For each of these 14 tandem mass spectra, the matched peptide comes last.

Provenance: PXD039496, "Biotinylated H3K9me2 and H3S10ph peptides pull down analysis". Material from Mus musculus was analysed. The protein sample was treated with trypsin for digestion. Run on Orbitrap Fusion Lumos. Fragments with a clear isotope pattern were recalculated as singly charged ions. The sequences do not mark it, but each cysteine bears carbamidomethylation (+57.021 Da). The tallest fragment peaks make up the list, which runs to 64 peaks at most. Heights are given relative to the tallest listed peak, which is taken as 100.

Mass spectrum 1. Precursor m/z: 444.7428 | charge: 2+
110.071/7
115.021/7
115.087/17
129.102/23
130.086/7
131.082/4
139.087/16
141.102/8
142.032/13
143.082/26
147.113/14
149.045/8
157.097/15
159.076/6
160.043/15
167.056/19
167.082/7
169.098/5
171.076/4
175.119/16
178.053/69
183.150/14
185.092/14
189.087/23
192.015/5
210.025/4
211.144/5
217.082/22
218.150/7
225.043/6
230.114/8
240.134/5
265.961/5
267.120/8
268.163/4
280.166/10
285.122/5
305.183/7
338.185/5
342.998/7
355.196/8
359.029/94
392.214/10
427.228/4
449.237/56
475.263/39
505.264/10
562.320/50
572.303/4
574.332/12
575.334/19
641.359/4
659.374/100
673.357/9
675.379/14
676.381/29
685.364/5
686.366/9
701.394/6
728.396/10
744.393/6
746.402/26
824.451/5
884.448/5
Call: AASPLGSSAK
Est. probability: 99%
Chemical formula: C37H65N11O14
Backbone bonds with an ion: 8 of 9
Residues whose order the peaks leave open: none
Peak identities: 147.113 -> y1; 218.150 -> y2; 305.183 -> y3; 392.214 -> y4; 449.237 -> y5; 562.320 -> y6; 659.374 -> y7; 746.402 -> y8; 143.082 -> b2; 230.114 -> b3; 129.102 -> y1-H2O; 130.086 -> y1-NH3; 641.359 -> y7-H2O; 728.396 -> y8-H2O; 115.087 -> a2; 355.196 -> int. SPLG

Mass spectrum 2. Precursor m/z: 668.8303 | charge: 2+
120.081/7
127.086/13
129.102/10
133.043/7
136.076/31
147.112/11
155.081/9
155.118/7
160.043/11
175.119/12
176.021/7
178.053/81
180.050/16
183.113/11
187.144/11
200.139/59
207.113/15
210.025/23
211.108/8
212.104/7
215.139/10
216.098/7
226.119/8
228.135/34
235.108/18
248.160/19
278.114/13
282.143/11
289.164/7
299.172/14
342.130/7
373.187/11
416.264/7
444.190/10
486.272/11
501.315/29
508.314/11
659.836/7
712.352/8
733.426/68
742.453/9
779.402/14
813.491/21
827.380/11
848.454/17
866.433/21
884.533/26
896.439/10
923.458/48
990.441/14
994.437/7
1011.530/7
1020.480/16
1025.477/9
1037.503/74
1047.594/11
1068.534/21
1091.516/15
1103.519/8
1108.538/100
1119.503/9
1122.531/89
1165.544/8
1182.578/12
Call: GPNGYDPQFITK
Est. probability: 99%
Chemical formula: C61H89N15O19
Backbone bonds with an ion: 7 of 11
Residues whose order the peaks leave open: G1-P2, G4-Y5, P7-Q8, F9-I10
Peak identities: 147.112 -> y1; 248.160 -> y2; 508.314 -> y4; 733.426 -> y6; 848.454 -> y7; 1068.534 -> y9; 1182.578 -> y10; 155.081 -> b2; 129.102 -> y1-H2O; 1165.544 -> y10-NH3; 127.086 -> a2; 120.081 -> immonium F; 136.076 -> immonium Y

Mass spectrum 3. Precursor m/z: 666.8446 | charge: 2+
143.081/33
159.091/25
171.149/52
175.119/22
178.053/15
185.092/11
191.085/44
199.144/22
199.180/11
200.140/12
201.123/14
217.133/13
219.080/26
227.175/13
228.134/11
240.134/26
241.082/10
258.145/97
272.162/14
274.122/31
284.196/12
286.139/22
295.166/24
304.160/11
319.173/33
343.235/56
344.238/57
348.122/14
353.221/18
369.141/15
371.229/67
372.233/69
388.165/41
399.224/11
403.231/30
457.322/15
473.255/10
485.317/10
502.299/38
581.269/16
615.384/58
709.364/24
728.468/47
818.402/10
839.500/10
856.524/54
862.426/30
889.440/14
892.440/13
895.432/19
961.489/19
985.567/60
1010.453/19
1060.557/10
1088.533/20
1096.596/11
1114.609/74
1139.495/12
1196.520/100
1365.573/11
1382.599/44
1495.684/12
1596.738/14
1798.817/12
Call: SMEEQLLVVER
Est. probability: 99%
Chemical formula: C56H97N15O20S
Backbone bonds with an ion: 9 of 10
Residues whose order the peaks leave open: S1-M2
Peak identities: 175.119 -> y1; 304.160 -> y2; 403.231 -> y3; 502.299 -> y4; 615.384 -> y5; 728.468 -> y6; 856.524 -> y7; 985.567 -> y8; 1114.609 -> y9; 219.080 -> b2; 348.122 -> b3; 839.500 -> y7-NH3; 1096.596 -> y9-H2O; 191.085 -> a2

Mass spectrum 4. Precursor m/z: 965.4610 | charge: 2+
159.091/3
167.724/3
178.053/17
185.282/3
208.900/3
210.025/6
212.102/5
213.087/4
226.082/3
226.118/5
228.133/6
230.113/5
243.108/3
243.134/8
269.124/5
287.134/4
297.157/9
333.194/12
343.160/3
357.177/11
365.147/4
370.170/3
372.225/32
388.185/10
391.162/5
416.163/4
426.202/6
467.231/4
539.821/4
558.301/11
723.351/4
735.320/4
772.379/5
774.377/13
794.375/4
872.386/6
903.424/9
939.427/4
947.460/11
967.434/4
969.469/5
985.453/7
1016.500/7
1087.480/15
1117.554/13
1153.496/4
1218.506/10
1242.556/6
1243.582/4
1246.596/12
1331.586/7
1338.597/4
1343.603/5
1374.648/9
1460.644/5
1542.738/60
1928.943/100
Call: ASQTPAQETLESEWPQK
Est. probability: 99%
Chemical formula: C83H128N22O31
Backbone bonds with an ion: 12 of 16
Residues whose order the peaks leave open: A1-Q3, P15-K17
Peak identities: 372.225 -> y3; 558.301 -> y4; 774.377 -> y6; 903.424 -> y7; 1016.500 -> y8; 1117.554 -> y9; 1246.596 -> y10; 1374.648 -> y11; 723.351 -> y12 2+; 1542.738 -> y13; 287.134 -> b3; 388.185 -> b4; 1243.582 -> b12; 269.124 -> b3-H2O; 370.170 -> b4-H2O; 467.231 -> b5-H2O; 297.157 -> int. PAQ; 426.202 -> int. PAQE; 159.091 -> immonium W

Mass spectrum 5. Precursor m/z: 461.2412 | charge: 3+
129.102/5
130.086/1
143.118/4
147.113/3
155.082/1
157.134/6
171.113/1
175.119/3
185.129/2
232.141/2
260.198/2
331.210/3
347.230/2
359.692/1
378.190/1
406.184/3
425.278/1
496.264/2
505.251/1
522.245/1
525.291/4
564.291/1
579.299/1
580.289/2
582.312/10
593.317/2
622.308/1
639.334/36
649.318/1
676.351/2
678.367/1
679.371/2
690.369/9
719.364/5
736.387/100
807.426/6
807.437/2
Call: GLAANHQPPPSHR
Est. probability: 90%
Chemical formula: C59H92N22O17
Backbone bonds with an ion: 6 of 12
Residues whose order the peaks leave open: G1-L2, A3-H6, P10-H12
Peak identities: 175.119 -> y1; 496.264 -> y4; 593.317 -> y5; 690.369 -> y6; 171.113 -> b2; 564.291 -> b6; 143.118 -> a2

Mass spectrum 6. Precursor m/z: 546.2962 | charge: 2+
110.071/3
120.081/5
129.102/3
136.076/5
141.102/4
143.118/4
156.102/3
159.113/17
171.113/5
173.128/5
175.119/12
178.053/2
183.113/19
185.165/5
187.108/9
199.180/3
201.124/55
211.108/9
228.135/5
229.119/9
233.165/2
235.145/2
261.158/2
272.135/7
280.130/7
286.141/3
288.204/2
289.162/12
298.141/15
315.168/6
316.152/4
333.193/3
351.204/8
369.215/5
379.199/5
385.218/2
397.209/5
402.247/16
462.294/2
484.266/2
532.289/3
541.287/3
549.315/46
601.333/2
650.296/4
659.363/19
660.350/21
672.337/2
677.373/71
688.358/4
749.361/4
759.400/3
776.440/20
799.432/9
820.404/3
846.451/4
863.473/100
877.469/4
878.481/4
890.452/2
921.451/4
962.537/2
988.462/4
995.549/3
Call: EVSVQFLNR
Est. probability: 99%
Chemical formula: C48H78N14O15
Backbone bonds with an ion: 8 of 8
Residues whose order the peaks leave open: none
Peak identities: 175.119 -> y1; 289.162 -> y2; 402.247 -> y3; 549.315 -> y4; 677.373 -> y5; 776.440 -> y6; 863.473 -> y7; 962.537 -> y8; 229.119 -> b2; 316.152 -> b3; 272.135 -> y2-NH3; 385.218 -> y3-NH3; 532.289 -> y4-NH3; 660.350 -> y5-NH3; 846.451 -> y7-NH3; 211.108 -> b2-H2O; 298.141 -> b3-H2O; 397.209 -> b4-H2O; 672.337 -> b6-H2O; 201.124 -> a2; 159.113 -> int. VS-CO; 187.108 -> int. VS; 228.135 -> int. VQ; 233.165 -> int. FL-CO; 261.158 -> int. FL; 315.168 -> int. SVQ; 120.081 -> immonium F

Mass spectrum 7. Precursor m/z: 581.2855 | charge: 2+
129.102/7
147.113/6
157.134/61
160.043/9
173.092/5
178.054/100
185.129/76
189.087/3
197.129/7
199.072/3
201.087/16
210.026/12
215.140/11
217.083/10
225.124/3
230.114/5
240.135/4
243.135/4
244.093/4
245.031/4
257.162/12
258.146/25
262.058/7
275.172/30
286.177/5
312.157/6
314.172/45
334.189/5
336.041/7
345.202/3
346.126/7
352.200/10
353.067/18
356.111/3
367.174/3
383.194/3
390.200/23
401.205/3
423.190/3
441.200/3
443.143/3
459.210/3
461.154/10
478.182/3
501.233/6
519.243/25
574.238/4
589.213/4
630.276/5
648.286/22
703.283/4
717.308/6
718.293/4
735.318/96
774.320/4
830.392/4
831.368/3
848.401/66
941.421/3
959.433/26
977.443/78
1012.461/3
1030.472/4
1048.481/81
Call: IAELSEEDQK
Est. probability: 99%
Chemical formula: C48H80N12O21
Backbone bonds with an ion: 9 of 9
Residues whose order the peaks leave open: none
Peak identities: 147.113 -> y1; 275.172 -> y2; 390.200 -> y3; 519.243 -> y4; 648.286 -> y5; 735.318 -> y6; 848.401 -> y7; 977.443 -> y8; 1048.481 -> y9; 185.129 -> b2; 314.172 -> b3; 129.102 -> y1-H2O; 257.162 -> y2-H2O; 258.146 -> y2-NH3; 501.233 -> y4-H2O; 630.276 -> y5-H2O; 717.308 -> y6-H2O; 718.293 -> y6-NH3; 830.392 -> y7-H2O; 831.368 -> y7-NH3; 959.433 -> y8-H2O; 1030.472 -> y9-H2O; 157.134 -> a2; 286.177 -> a3; 173.092 -> int. AE-CO; 189.087 -> int. SE-CO; 199.072 -> int. SE-H2O; 201.087 -> int. AE; 215.140 -> int. EL-CO; 217.083 -> int. SE; 225.124 -> int. EL-H2O; 243.135 -> int. EL; 244.093 -> int. DQ; 346.126 -> int. SEE; 401.205 -> int. AELS; 459.210 -> int. ELSE; 461.154 -> int. SEED

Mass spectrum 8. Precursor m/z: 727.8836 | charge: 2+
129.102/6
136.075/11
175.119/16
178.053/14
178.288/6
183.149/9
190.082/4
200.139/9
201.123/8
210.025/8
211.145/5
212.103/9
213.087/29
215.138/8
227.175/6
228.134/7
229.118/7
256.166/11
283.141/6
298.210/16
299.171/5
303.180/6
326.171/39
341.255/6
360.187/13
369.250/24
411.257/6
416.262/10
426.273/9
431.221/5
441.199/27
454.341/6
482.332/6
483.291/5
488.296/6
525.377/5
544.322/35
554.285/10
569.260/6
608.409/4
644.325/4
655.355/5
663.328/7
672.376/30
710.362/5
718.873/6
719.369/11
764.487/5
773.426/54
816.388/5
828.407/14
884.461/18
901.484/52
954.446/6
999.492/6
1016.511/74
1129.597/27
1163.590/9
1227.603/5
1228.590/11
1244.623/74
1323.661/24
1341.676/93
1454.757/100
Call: LPDLDQTQGALQR
Est. probability: 99%
Chemical formula: C61H103N19O22
Backbone bonds with an ion: 11 of 12
Residues whose order the peaks leave open: G9-A10
Peak identities: 175.119 -> y1; 303.180 -> y2; 416.262 -> y3; 544.322 -> y5; 672.376 -> y6; 773.426 -> y7; 901.484 -> y8; 1016.511 -> y9; 1129.597 -> y10; 1244.623 -> y11; 1341.676 -> y12; 211.145 -> b2; 326.171 -> b3; 554.285 -> b5; 655.355 -> y6-NH3; 884.461 -> y8-NH3; 999.492 -> y9-NH3; 1227.603 -> y11-NH3; 1323.661 -> y12-H2O; 183.149 -> a2; 718.873 -> parent-H2O 2+; 719.369 -> parent-NH3 2+; 1454.757 -> parent; 201.123 -> int. DL-CO; 213.087 -> int. PD; 229.118 -> int. DL; 441.199 -> int. PDLD; 569.260 -> int. PDLDQ

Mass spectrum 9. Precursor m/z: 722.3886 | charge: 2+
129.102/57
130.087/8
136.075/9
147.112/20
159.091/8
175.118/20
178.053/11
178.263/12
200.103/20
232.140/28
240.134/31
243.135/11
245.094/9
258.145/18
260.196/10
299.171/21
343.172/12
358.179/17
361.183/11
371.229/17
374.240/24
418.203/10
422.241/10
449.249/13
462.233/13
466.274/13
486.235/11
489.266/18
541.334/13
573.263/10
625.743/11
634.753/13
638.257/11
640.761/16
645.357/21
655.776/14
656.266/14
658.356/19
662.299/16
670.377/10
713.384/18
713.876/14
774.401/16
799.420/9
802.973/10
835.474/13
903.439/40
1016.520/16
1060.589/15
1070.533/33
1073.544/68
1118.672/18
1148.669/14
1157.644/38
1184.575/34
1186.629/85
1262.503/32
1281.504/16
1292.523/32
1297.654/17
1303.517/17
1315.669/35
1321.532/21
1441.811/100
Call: KELGLEEGVDNLK
Est. probability: 99%
Chemical formula: C62H106N16O23
Backbone bonds with an ion: 11 of 12
Residues whose order the peaks leave open: G8-V9
Peak identities: 147.112 -> y1; 260.196 -> y2; 374.240 -> y3; 489.266 -> y4; 645.357 -> y6; 774.401 -> y7; 903.439 -> y8; 1016.520 -> y9; 1073.544 -> y10; 1186.629 -> y11; 1315.669 -> y12; 258.145 -> b2; 371.229 -> b3; 541.334 -> b5; 670.377 -> b6; 799.420 -> b7; 1070.533 -> b10; 1184.575 -> b11; 1297.654 -> b12; 129.102 -> y1-H2O; 130.087 -> y1-NH3; 240.134 -> b2-H2O; 713.384 -> parent-H2O 2+; 713.876 -> parent-NH3 2+; 243.135 -> int. EL

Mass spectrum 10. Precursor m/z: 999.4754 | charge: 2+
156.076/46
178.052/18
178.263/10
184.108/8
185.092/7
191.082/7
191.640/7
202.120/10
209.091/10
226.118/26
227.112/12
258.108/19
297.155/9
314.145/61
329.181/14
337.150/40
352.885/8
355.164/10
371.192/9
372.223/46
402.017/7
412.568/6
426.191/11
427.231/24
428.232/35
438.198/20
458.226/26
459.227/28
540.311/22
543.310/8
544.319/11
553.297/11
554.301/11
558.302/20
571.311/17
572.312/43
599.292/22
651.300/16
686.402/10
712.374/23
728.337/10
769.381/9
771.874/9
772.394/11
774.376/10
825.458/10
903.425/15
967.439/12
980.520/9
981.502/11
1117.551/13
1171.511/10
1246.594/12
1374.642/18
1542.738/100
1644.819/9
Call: EPQTPAQETLESEWPQK
Est. probability: 99%
Chemical formula: C87H132N22O32
Backbone bonds with an ion: 9 of 16
Residues whose order the peaks leave open: E1-Q3, P5-A6, T9-L10, S12-E13, P15-K17
Peak identities: 372.223 -> y3; 558.302 -> y4; 774.376 -> y6; 903.425 -> y7; 1117.551 -> y9; 1246.594 -> y10; 1374.642 -> y11; 1542.738 -> y13; 771.874 -> y13 2+; 355.164 -> b3; 209.091 -> b2-H2O; 337.150 -> b3-H2O; 438.198 -> b4-H2O; 297.155 -> int. PAQ

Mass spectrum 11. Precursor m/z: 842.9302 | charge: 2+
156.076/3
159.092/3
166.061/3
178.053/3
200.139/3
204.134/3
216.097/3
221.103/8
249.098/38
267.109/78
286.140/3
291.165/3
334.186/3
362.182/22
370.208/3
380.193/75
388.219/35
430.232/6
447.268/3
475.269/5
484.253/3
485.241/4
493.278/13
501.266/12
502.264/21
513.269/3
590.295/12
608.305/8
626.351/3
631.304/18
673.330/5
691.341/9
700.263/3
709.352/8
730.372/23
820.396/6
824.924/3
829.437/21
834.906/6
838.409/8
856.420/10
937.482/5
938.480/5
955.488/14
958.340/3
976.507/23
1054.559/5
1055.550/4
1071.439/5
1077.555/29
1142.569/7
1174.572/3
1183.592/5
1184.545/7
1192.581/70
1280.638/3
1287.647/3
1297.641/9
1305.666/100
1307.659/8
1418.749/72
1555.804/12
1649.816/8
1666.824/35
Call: EHIIDTFVVENPSGK
Est. probability: 99%
Chemical formula: C75H117N19O25
Backbone bonds with an ion: 13 of 14
Residues whose order the peaks leave open: G14-K15
Peak identities: 204.134 -> y2; 291.165 -> y3; 388.219 -> y4; 502.264 -> y5; 631.304 -> y6; 730.372 -> y7; 829.437 -> y8; 976.507 -> y9; 1077.555 -> y10; 1192.581 -> y11; 1305.666 -> y12; 1418.749 -> y13; 1555.804 -> y14; 267.109 -> b2; 380.193 -> b3; 493.278 -> b4; 608.305 -> b5; 709.352 -> b6; 856.420 -> b7; 955.488 -> b8; 1054.559 -> b9; 1183.592 -> b10; 1297.641 -> b11; 370.208 -> y4-H2O; 484.253 -> y5-H2O; 485.241 -> y5-NH3; 1174.572 -> y11-H2O; 1287.647 -> y12-H2O; 249.098 -> b2-H2O; 362.182 -> b3-H2O; 475.269 -> b4-H2O; 590.295 -> b5-H2O; 691.341 -> b6-H2O; 838.409 -> b7-H2O; 937.482 -> b8-H2O; 938.480 -> b8-H2O isotope

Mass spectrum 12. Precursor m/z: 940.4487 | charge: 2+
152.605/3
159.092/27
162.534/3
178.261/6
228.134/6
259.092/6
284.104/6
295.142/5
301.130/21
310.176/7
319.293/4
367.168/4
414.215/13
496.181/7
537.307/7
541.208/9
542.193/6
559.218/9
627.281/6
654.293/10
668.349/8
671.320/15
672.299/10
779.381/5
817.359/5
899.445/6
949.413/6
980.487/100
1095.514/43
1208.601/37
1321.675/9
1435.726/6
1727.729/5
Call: EEWNLLDPSQMNLYK
Est. probability: 99%
Chemical formula: C84H126N20O27S
Backbone bonds with an ion: 9 of 14
Residues whose order the peaks leave open: P8-Q10, N12-L13, Y14-K15
Peak identities: 310.176 -> y2; 537.307 -> y4; 668.349 -> y5; 980.487 -> y8; 1095.514 -> y9; 1208.601 -> y10; 1321.675 -> y11; 1435.726 -> y12; 259.092 -> b2; 559.218 -> b4; 672.299 -> b5; 779.381 -> y6-NH3; 541.208 -> b4-H2O; 542.193 -> b4-NH3; 654.293 -> b5-H2O; 228.134 -> int. NL; 301.130 -> int. WN; 414.215 -> int. WNL; 671.320 -> int. PSQMNL; 159.092 -> immonium W

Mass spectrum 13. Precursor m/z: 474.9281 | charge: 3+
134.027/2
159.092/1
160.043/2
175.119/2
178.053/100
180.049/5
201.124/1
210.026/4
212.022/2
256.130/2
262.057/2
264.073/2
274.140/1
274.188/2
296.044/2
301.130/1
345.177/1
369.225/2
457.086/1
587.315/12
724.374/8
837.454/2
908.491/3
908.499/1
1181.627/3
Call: GAISSVALHPSEVR
Est. probability: 99%
Chemical formula: C61H103N19O20
Backbone bonds with an ion: 7 of 13
Residues whose order the peaks leave open: G1-I3, S4-V6, P10-E12
Peak identities: 175.119 -> y1; 274.188 -> y2; 587.315 -> y5; 724.374 -> y6; 837.454 -> y7; 908.499 -> y8; 1181.627 -> y11

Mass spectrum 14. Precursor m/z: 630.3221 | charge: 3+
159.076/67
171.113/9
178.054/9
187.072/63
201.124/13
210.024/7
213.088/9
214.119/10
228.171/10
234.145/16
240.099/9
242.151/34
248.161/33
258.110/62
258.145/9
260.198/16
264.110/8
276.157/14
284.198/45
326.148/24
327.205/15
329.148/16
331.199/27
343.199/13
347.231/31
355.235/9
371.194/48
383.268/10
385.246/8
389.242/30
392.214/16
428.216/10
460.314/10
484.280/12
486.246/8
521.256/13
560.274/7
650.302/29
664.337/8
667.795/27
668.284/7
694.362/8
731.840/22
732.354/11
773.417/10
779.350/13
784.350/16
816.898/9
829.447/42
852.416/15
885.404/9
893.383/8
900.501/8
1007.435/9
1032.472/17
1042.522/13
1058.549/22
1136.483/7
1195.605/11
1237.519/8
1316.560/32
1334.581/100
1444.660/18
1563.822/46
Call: STHPVTAHGTAPSTVNPSK
Est. probability: 90%
Chemical formula: C80H129N25O28
Backbone bonds with an ion: 6 of 18
Residues whose order the peaks leave open: S1-H3, P4-A7, G9-A11, P12-N16, S18-K19
Peak identities: 234.145 -> y2; 331.199 -> y3; 829.447 -> y8; 1058.549 -> y11; 1195.605 -> y12; 1563.822 -> y16; 326.148 -> b3; 694.362 -> b7; 428.216 -> y4-NH3; 214.119 -> y4-H2O 2+; 521.256 -> y11-NH3 2+; 773.417 -> y16-H2O 2+; 486.246 -> b10-H2O 2+; 1042.522 -> b11-H2O